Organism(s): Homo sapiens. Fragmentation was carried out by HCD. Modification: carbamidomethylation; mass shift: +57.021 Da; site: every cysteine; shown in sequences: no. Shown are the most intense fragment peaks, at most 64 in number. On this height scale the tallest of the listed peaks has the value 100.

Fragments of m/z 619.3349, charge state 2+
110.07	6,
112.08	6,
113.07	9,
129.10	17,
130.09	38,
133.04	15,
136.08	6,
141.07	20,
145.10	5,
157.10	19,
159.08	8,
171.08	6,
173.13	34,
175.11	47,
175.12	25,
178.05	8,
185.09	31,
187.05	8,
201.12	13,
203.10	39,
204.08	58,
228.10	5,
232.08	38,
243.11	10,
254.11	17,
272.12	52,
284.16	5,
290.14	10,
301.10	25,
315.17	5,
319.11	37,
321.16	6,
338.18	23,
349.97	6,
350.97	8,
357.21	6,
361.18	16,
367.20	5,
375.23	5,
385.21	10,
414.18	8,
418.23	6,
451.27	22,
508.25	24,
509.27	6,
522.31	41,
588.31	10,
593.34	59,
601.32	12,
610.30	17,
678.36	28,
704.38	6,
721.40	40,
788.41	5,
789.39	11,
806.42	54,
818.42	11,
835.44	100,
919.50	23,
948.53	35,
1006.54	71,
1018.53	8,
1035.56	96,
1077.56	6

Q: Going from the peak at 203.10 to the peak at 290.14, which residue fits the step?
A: They sit 87.04 apart, and that matches serine (S) (residue mass 87.03).

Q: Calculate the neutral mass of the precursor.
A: The m/z less the proton mass (1.00728), all multiplied by 2, is 1236.655 Da.

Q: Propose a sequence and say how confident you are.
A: TTSLNQAALYR
Est. probability: 0.99
Next best: n/a

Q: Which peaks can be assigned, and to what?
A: 835.44 -> y7, 1035.56 -> y9, 593.34 -> y5, 272.12 -> b3-H2O, 175.11 -> a2, 522.31 -> y4, 721.40 -> y6, 203.10 -> b2, 948.53 -> y8, 173.13 -> int SL-CO, 185.09 -> b2-H2O, 175.12 -> y1, 338.18 -> y2, 451.27 -> y3, 201.12 -> int SL, 818.42 -> y7-NH3, 243.11 -> int NQ, 290.14 -> b3, 385.21 -> b4-H2O, 1018.53 -> y9-NH3, 321.16 -> y2-NH3, 418.23 -> y7 2+, 704.38 -> y6-NH3, 136.08 -> imm(Y), 315.17 -> int SLN

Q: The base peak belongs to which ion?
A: m/z 835.44 is y7: the last 7 residues (NQAALYR), charge 1+.

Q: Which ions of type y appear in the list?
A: y1, y2, y3, y4, y5, y6, y7, y8 and y9.

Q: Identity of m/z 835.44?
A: mz=835.44; ion=y7; description=the last 7 residues (NQAALYR), charge 1+

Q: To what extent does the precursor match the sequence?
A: The computed m/z is 619.3304; the error is therefore +7.3 ppm.